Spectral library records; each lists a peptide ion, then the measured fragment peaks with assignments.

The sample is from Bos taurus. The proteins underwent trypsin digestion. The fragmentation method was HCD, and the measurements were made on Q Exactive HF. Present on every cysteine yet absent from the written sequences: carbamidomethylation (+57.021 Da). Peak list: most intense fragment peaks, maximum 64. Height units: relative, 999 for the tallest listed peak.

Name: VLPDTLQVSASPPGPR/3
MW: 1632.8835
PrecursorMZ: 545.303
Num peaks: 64
141.066 278
143.118 226
147.113 290
157.097 169
159.076 458
159.090 161
171.113 241
175.119 387 y1+
181.061 136
183.149 212
185.091 214
185.165 716 a2+
187.071 284
187.145 153
201.124 696
204.135 141
205.098 132
213.161 340 b2+
215.139 146
217.083 140
217.221 999
229.119 254
233.165 155
247.108 193
262.153 422 y5++
265.118 363
276.135 137
293.111 197
302.151 150
303.978 226
314.136 253 internal PDT
359.171 193
362.186 195
371.192 134
374.169 132
375.704 333
376.205 411
426.246 431 y4+
427.225 137
451.251 278
478.201 289
489.228 175
523.300 831 y5+
537.263 228
555.275 552 internal PDTLQ
575.297 159
610.330 587 y6+
622.770 144
625.809 145
639.820 431
654.342 309 internal PDTLQV
681.365 381 y7+
688.356 140
691.356 323
724.872 872
750.401 789 b7-NH3+
751.402 965
764.438 134
768.401 899 y8+
808.388 143
859.434 142
867.465 320 y9+
876.404 254
901.482 317
Assignment confidence: 99%

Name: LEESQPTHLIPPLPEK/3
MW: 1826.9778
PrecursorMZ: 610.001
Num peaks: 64
147.113 184 y1+
171.113 98 internal PT-CO
175.119 140
187.144 130
197.129 118
199.108 78 internal PT
201.124 188
207.113 99
213.087 86
215.139 739 a2+
217.119 110
217.139 108
227.104 111 internal PE
229.119 134
231.097 79
235.108 85
243.134 469 b2+
302.133 73
303.984 297
340.702 83 y6++
355.070 332
373.209 642 y3+
390.209 75
402.718 72
509.282 81
562.340 136
572.590 138
574.295 70
590.250 71
597.291 80
601.288 153
604.930 112
621.363 181 y11++
640.326 105
662.389 91 y6-H2O+
675.402 136
680.276 97
680.399 999 y6+
690.360 85
690.815 80
728.905 135 y13++
729.421 83
761.412 86
763.383 105
767.396 162
771.393 116
784.427 194 y14-H2O++
788.484 72
790.407 91
793.435 447 y14++
848.947 81 y15-H2O++
857.954 211 y15++
858.971 77
859.528 93
888.474 82
889.480 214
906.473 220
914.470 106
917.495 89
922.419 89 b8+
932.476 75
993.463 121
1035.517 167 b9+
1241.725 121 y11+
Assignment confidence: 99%

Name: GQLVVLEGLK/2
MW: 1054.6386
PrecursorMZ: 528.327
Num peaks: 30
147.114 147 y1+
157.134 283
169.062 146 b2-NH3+
169.097 172
171.078 299
185.165 314
186.087 944 b2+
199.179 205
215.138 179
219.079 333
255.150 264
272.175 999
299.173 250 b3+
300.171 225
303.979 729
378.735 575
489.299 194
559.344 225 y5+
571.317 185
626.774 158
645.352 156
658.414 616 y6+
667.843 193
689.498 219
756.457 987
757.476 967 y7+
758.456 236
870.566 588 y8+
871.536 431
872.499 183
Assignment confidence: 99%